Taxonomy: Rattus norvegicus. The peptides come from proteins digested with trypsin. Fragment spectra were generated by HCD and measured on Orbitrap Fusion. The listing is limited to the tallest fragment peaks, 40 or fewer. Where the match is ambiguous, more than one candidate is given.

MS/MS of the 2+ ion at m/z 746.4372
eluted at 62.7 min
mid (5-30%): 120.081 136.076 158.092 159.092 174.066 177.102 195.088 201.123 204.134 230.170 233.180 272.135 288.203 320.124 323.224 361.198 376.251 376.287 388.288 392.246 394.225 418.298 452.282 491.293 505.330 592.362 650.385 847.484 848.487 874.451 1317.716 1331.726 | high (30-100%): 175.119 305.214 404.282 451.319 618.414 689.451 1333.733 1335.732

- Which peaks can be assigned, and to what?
  158.092,y1-NH3
159.092,Imm-W
175.119,y1
272.135,y2-NH3
305.214,intact tag
392.246,b1
505.330,b2
618.414,b3
689.451,b4
874.451,y7

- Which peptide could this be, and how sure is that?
  (tmtpro)-SLLAWQSLNR
Match confidence: 0.90
Not ruled out: nothing close